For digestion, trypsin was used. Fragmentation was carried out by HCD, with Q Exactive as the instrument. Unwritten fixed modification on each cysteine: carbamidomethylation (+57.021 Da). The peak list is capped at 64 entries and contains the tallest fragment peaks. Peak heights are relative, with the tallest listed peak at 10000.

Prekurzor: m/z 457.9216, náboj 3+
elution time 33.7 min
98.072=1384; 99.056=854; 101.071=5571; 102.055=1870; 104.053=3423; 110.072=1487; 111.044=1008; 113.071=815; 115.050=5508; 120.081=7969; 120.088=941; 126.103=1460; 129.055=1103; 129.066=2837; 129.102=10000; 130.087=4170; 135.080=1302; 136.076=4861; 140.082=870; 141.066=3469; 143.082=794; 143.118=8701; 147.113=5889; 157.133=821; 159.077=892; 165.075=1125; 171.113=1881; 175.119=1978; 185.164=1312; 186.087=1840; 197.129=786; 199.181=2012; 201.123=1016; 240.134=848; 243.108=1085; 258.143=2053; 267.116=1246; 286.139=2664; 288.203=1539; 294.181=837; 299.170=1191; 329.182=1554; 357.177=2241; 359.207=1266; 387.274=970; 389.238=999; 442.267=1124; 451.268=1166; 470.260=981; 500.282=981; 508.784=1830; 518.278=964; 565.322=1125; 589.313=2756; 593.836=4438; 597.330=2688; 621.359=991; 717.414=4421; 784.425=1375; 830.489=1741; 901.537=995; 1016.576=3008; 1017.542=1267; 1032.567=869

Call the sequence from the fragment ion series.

Precursor m/z 457.9216, charge 3+, neutral mass 1370.743 Da.

y series, read from the C-terminus, starting from water plus a proton (19.018):
y1 147.113: +128.095 = K
y3 389.238: +242.125 = a gap consistent with E + L/I, or K + N
y4 518.278: +129.040 = E
y5 589.313: +71.035 = A
y6 717.414: +128.101 = K
y7 830.489: +113.075 = L/I
y8 901.537: +71.048 = A
y9 1016.576: +115.039 = D
MH+ exceeds the last y ion by 355.17, corresponding to an unread stretch

b series read N-terminus first; origin at a proton (1.007):
b 115.050: +114.043 = maybe N, or G + G
b 186.087: +71.037 = A
b 243.108: +57.021 = G

Between the cleavages of b 243.108 and y 1016.576, by the precursor mass: 113.07 = L/I

Combined: <gap 114.043>AGLDALKAE<gap 242.125>K. These steps give only the mass of each gap. L is written for L/I.

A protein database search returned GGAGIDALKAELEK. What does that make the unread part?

Gap 114.043 -> GG (114.043)
Gap 242.125 -> LE (242.127)
Total: 1370.741 Da calculated, 1370.743 Da from the precursor.

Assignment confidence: high
Matched peaks: y1-H2O (129.10), y1 (147.11), b2 (115.05), y11^2 (593.84), y6 (717.41), y1-NH3 (130.09), y9 (1016.58), y5 (589.31), int. GID (286.14), int. AGID (357.18), y2-H2O (258.14), Imm-E (102.06), b3 (186.09), y9^2 (508.78), y7 (830.49), int. KAE (329.18), y6^2 (359.21), int. GAGI (299.17), y8^2 (451.27), y10^2 (565.32), y8-H2O^2 (442.27), b4 (243.11), y3 (389.24), y8 (901.54), y4 (518.28)